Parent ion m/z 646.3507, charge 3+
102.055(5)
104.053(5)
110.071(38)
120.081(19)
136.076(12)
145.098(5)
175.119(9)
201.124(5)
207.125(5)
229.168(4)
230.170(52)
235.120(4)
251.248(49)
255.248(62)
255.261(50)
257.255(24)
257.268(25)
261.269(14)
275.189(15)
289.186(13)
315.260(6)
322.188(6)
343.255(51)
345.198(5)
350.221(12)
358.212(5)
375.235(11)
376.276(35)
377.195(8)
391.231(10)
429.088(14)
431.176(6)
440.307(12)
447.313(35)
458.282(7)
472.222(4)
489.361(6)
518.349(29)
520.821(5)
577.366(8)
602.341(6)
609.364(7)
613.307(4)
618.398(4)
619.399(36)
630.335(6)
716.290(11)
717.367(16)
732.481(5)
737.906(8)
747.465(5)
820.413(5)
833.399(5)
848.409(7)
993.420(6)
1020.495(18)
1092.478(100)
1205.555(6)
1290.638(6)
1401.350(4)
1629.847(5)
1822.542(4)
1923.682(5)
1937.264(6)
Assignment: YGRPGVSMEDIITAAK[+229.1629]
Reliability: 0.99
Other contenders: n/a
Intensity explained: 39%
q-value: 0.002
Residues whose order the peaks leave open: Y1-R3, P4-V6, E9-D10
Annotated peaks:
102.055(5) (immonium E)
104.053(5) (immonium M)
110.071(38) (unassigned)
120.081(19) (unassigned)
136.076(12) (immonium Y)
145.098(5) (unassigned)
175.119(9) (unassigned)
201.124(5) (unassigned)
207.125(5) (unassigned)
229.168(4) (unassigned)
230.170(52) (tag ion)
235.120(4) (unassigned)
251.248(49) (unassigned)
255.248(62) (unassigned)
255.261(50) (unassigned)
257.255(24) (unassigned)
257.268(25) (unassigned)
261.269(14) (unassigned)
275.189(15) (unassigned)
289.186(13) (unassigned)
315.260(6) (unassigned)
322.188(6) (unassigned)
343.255(51) (unassigned)
345.198(5) (unassigned)
350.221(12) (unassigned)
358.212(5) (unassigned)
375.235(11) (unassigned)
376.276(35) (y1)
377.195(8) (b3)
391.231(10) (unassigned)
429.088(14) (unassigned)
431.176(6) (unassigned)
440.307(12) (unassigned)
447.313(35) (y2)
458.282(7) (unassigned)
472.222(4) (int(PGVSM))
489.361(6) (unassigned)
518.349(29) (y3)
520.821(5) (unassigned)
577.366(8) (unassigned)
602.341(6) (a6)
609.364(7) (unassigned)
613.307(4) (b6-NH3)
618.398(4) (unassigned)
619.399(36) (y4)
630.335(6) (b6)
716.290(11) (unassigned)
717.367(16) (b7)
732.481(5) (y5)
737.906(8) (unassigned)
747.465(5) (unassigned)
820.413(5) (a8)
833.399(5) (unassigned)
848.409(7) (b8)
993.420(6) (unassigned)
1020.495(18) (unassigned)
1092.478(100) (b10)
1205.555(6) (b11)
1290.638(6) (unassigned)
1401.350(4) (unassigned)
1629.847(5) (unassigned)
1822.542(4) (unassigned)
1923.682(5) (unassigned)
1937.264(6) (unassigned)

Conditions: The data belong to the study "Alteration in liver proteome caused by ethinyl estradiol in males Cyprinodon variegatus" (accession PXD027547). The sample analysed here came from Cyprinodon variegatus. Experimental condition: run type: fraction series; material: liver; sex: male; TMT mix: 5 ethinyl estradiol 100 ng/L pools and 5 solvent control (DMSO) pools; time: 7 days exposure. enzyme=trypsin. MS instrument: LTQ Orbitrap Elite.